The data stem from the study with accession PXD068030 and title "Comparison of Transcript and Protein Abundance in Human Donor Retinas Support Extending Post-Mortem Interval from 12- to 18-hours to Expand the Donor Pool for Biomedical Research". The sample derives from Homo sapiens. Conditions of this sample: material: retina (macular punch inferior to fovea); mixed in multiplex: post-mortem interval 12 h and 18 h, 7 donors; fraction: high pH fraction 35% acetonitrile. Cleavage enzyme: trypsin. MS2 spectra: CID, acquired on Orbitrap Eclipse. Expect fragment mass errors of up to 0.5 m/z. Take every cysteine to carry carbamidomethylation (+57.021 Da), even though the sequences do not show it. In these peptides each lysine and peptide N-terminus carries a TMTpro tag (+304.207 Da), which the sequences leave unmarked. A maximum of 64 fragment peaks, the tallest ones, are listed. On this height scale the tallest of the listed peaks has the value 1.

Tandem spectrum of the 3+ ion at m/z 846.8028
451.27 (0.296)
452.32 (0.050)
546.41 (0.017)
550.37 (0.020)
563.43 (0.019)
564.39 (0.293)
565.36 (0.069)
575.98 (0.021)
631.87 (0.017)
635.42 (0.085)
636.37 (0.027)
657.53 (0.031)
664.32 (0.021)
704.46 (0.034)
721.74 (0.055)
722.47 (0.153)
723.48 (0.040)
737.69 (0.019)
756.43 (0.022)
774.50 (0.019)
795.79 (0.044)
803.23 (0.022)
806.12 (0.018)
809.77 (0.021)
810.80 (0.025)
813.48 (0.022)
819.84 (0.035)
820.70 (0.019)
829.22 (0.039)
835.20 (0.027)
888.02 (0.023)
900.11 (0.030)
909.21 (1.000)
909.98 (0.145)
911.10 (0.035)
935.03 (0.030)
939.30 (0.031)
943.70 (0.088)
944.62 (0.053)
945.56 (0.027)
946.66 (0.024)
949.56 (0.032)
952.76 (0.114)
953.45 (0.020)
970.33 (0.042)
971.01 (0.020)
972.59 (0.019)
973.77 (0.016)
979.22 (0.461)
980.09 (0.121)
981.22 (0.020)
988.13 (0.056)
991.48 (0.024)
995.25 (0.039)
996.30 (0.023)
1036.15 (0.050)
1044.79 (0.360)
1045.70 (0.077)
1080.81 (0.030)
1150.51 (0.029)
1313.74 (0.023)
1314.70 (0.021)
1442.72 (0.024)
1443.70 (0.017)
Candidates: {"VLFWDNAYEFNLSALK": "high, 99%"}
Formula: C109[13C]14H182N22[15N]4O31
Error: +2.0 ppm
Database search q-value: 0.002
Protein: Protein arginine N-methyltransferase 2 (PRMT2, P55345)
Residues: 262-277
Species: Homo sapiens
Observed mass: 2537.387 Da
Interpreted peaks: y1 451.27, y2 564.39, y3 635.42, y4 722.47, y6 949.56, b3 664.32, b7 1150.51, b8 1313.74, b8²⁺ 657.53, b9 1442.72, b12²⁺ 909.21, b13²⁺ 952.76, b14²⁺ 988.13, b15²⁺ 1044.79, y4-H2O 704.46, b13-H2O²⁺ 943.70, b14-H2O²⁺ 979.22, y1 13C 452.32, y2 13C 565.36, y4 13C 723.48, b8 13C 1314.70, b9 13C 1443.70